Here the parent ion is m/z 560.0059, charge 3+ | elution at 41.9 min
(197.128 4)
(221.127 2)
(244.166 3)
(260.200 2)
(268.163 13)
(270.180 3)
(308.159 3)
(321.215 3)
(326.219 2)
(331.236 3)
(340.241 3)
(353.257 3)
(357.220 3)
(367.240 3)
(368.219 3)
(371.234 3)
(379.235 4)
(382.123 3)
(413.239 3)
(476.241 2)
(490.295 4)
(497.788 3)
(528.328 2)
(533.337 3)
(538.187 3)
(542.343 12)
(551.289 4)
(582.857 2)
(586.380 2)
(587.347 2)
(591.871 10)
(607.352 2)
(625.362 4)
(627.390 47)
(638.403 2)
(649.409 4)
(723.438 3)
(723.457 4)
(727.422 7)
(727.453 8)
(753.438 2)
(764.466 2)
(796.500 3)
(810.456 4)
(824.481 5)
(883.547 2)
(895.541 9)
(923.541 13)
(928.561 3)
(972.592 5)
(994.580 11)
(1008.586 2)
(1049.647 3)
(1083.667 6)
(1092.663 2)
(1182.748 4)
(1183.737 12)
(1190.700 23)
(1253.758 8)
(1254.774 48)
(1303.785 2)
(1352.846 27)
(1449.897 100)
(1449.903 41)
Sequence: EVPVAVISRPWIALK (prob. 0.99)
PTMs: none
Chemical formula: C80H132N20O19
Precursor error: -1.1 ppm
Bonds covered: 9 of 14
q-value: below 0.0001
Precursor neutral mass: 1676.996 Da
Peak identities: [(197.128, "VP internal"), (260.200, "y2"), (270.180, "VAV internal"), (308.159, "b3-H2O"), (331.236, "y3"), (533.337, "y9-H2O++"), (542.343, "y9++"), (582.857, "y10-H2O++"), (591.871, "y10++"), (627.390, "y11++"), (727.453, "y6"), (883.547, "y7"), (1083.667, "y9"), (1182.748, "y10"), (1253.758, "y11"), (1352.846, "y12"), (1449.897, "y13")]

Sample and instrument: The biological source of the sample is Caulobacter vibrioides NA1000. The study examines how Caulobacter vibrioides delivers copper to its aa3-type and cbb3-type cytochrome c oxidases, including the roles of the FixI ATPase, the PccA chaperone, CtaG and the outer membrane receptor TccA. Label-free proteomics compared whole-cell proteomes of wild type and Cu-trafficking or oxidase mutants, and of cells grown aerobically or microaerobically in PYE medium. The sample: strain: NA1000; material: whole cells. Enzyme used for proteolysis: trypsin. Acquisition was done on timsTOF Pro.